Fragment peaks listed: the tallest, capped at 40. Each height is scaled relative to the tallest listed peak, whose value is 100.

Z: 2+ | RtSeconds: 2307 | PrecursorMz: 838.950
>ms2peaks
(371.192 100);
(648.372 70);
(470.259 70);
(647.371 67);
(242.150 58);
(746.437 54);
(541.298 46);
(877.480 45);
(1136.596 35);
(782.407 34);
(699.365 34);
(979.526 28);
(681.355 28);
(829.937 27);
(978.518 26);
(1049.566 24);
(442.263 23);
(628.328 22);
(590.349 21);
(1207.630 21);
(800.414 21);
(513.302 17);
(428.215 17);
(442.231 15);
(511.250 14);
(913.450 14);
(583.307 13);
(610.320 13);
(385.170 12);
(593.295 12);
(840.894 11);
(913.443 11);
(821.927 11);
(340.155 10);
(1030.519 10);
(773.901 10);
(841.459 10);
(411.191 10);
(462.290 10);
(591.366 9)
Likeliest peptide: LQEVASATMVGGATLTK, 0.99
Modifications: none | Elemental formula: C71H125N19O25S | Calculated monoisotopic mass: 1675.8815 Da | Bond coverage: 12 of 16 | Source protein: Malate dehydrogenase (mdh, A0A076IW52) | Location: 204-220 | Observed mass: 1675.885 Da | Residues the ladder does not order: G12-A13, T14-K17
Fragment annotation:
| m/z | ion |
|---|---|
| 242.150 | b2 |
| 371.192 | b3 |
| 428.215 | internal QEVA |
| 442.263 | a4 |
| 462.290 | y4 |
| 470.259 | b4 |
| 513.302 | a5 |
| 541.298 | b5 |
| 590.349 | y6 |
| 610.320 | b6-H2O |
| 628.328 | b6 |
| 647.371 | y7 |
| 681.355 | b7-H2O |
| 699.365 | b7 |
| 746.437 | y8 |
| 782.407 | y16 2+ |
| 800.414 | b8 |
| 829.937 | precursor-H2O 2+ |
| 877.480 | y9 |
| 913.443 | b9-H2O |
| 978.518 | y10 |
| 979.526 | y10 M+1 |
| 1030.519 | b10 |
| 1049.566 | y11 |
| 1136.596 | y12 |
| 1207.630 | y13 |

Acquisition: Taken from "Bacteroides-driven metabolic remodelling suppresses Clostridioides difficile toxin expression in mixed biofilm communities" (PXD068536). Source species: Phocaeicola dorei CL02T00C15. The sample: strain: CL02T00C15; medium: SAB+ broth. Digestion enzyme: trypsin. The instrument used was timsTOF Pro.